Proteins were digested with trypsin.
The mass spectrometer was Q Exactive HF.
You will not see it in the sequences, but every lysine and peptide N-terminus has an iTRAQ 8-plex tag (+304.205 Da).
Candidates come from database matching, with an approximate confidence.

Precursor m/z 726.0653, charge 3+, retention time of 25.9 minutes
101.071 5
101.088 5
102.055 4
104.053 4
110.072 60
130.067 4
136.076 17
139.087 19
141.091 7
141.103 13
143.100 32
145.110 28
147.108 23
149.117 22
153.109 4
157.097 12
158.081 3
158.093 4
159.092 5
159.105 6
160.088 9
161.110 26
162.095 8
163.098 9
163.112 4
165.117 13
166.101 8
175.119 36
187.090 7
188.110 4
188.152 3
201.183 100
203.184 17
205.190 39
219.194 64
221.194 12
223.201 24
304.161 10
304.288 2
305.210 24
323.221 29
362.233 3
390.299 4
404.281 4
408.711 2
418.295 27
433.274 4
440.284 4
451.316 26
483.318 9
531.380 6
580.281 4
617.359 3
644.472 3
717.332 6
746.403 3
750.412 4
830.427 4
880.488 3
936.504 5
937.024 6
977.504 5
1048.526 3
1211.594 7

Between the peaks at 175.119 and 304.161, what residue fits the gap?
The step is 129.042; glutamate (E) has residue mass 129.043 and matches it.

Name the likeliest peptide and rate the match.
#1 LKDYAFIHFEER (strong, 90%)

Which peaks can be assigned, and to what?
- immonium E, 102.055
- immonium H, 110.072
- immonium Y, 136.076
- y1-NH3, 158.093
- y1, 175.119
- y2, 304.161
- a1, 390.299
- b1, 418.295
- b3++, 483.318
- y4, 580.281
- y5, 717.332
- y6, 830.427
- b10++, 937.024
- y8, 1048.526
- y9, 1211.594

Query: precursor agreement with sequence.
Since the calculated m/z is 726.0719, the error works out to -9.1 ppm.

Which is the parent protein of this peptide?
Synaptotagmin binding, cytoplasmic RNA interacting protein (A0A3Q1FCI5), residues 375 to 386; it is shared, with other genes numbering 4.